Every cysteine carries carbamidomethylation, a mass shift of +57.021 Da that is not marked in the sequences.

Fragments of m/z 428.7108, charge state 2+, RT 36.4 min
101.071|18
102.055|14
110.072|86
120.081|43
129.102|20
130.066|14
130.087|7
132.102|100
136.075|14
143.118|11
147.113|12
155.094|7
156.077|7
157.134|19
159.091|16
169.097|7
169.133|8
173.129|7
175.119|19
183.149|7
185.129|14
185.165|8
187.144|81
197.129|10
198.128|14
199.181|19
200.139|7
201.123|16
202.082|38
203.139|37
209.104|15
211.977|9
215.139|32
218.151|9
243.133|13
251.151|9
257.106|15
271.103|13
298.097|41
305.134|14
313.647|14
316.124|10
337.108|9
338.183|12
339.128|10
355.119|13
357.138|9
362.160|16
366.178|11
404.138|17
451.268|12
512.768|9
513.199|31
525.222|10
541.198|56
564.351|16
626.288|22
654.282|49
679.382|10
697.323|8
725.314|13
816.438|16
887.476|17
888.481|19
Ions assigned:
* 110.07 = imm(H)
* 132.10 = y1+
* 159.09 = imm(W)
* 185.13 = y2-H2O+
* 203.14 = y2+
* 271.10 = b4++
* 298.10 = b2+
* 337.11 = b3-H2O+
* 355.12 = b3+
* 404.14 = int CGW
* 541.20 = b4+
* 626.29 = a5+
* 654.28 = b5+
* 697.32 = a6+
* 725.31 = b6+
Best hit: HCGWLAL 0.95
Mods: only the fixed ones; Chemical formula: C39H57N11O9S; Precursor mass error: +1.1 ppm; Share of listed intensity explained: 39%; Bond coverage: 5 of 6; Source protein: ATP-dependent 6-phosphofructokinase subunit alpha (PFK1, P16861); Organism: Saccharomyces cerevisiae; Specificity: one end was not made by the enzyme

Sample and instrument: Source species: Saccharomyces cerevisiae. Conditions of this sample: material: affinity-purified protein complexes from cell lysate; medium: YPD rich medium; time: grown to OD600 1.0; extract: anti-FLAG or IgG bead affinity purification, on-bead trypsin digest. Proteolysis: trypsin. Fragmentation was carried out by HCD, with Q Exactive HF as the instrument.